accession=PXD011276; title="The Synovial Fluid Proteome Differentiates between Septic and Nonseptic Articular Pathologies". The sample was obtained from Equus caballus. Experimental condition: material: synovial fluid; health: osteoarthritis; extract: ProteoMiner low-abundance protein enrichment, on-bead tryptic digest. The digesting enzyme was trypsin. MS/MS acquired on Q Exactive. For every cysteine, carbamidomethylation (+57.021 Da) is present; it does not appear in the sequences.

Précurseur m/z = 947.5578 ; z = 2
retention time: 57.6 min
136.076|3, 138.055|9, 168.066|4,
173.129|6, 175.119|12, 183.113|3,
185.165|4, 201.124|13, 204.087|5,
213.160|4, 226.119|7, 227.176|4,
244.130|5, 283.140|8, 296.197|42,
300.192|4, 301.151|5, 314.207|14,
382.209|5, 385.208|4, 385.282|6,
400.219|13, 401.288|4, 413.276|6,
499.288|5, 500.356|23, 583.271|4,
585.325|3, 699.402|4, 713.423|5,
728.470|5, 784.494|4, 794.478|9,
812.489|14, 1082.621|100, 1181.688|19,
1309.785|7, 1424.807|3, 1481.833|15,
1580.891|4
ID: LSLVGDKVPQELDVLLR
How sure: 99%
Formula: C85H148N22O26
Explained intensity: 90%
Protein's organism: Equus caballus
Precursor neutral mass: 1893.101 Da
Order not shown by the fragments: L1-S2, P9-E11, L12-D13
Peak identities:
136.076|3 "n/a", 138.055|9 "n/a", 168.066|4 "n/a",
173.129|6 "a2", 175.119|12 "y1", 183.113|3 "b2-H2O",
185.165|4 "int(LV-CO)", 201.124|13 "b2", 204.087|5 "n/a",
213.160|4 "int(LV)", 226.119|7 "int(PQ)", 227.176|4 "int(LL)",
244.130|5 "int(DK)", 283.140|8 "n/a", 296.197|42 "b3-H2O",
300.192|4 "int(SLV)", 301.151|5 "int(GDK)", 314.207|14 "b3",
382.209|5 "n/a", 385.208|4 "int(LVGD)", 385.282|6 "a4",
400.219|13 "int(VGDK)", 401.288|4 "y3", 413.276|6 "b4",
499.288|5 "n/a", 500.356|23 "y4", 583.271|4 "int(PQELD)",
585.325|3 "b6", 699.402|4 "n/a", 713.423|5 "b7",
728.470|5 "y6", 784.494|4 "a8", 794.478|9 "b8-H2O",
812.489|14 "b8", 1082.621|100 "y9", 1181.688|19 "y10",
1309.785|7 "y11", 1424.807|3 "y12", 1481.833|15 "y13",
1580.891|4 "y14"